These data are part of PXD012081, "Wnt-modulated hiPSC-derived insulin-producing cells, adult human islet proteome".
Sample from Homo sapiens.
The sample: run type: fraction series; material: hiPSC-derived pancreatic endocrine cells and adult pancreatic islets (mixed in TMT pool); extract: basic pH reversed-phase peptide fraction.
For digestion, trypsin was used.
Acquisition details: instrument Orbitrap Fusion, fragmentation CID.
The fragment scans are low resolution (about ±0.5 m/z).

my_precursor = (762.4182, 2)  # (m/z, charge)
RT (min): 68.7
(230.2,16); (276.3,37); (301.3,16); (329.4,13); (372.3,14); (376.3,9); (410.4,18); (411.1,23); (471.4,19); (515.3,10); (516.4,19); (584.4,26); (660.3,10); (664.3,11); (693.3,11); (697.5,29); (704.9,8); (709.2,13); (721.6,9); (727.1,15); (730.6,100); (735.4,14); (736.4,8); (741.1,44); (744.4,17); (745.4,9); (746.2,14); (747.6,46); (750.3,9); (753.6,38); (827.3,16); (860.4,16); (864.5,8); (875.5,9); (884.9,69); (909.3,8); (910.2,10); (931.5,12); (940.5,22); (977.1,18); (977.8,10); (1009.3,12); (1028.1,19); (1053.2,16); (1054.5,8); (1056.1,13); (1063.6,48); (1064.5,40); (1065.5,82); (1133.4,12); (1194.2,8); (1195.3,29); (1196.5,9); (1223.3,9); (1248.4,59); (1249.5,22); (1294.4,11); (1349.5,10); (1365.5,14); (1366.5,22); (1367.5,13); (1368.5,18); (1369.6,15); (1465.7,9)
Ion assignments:
- 276.3: y2
- 664.3: y6
- 827.3: y7
- 940.5: y8
- 301.3: b1
- 372.3: b2
- 471.4: b3
- 584.4: b4
- 697.5: b5
- 931.5: b7
- 753.6: parent-H2O++
Call: (+229.16)-AAVLIYASDDTR, probability 99%
Modifications: a TMT 6/10/11-plex tag on the N-terminus
Molecular formula: C64[13C]4H111N16[15N]O22
Share of listed intensity explained: 18%
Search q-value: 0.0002
Protein match: Alpha-L-iduronidase (IDUA, P35475)
Precursor neutral mass: 1522.822 Da
Stretches of unproven order: S8-D10, T11-R12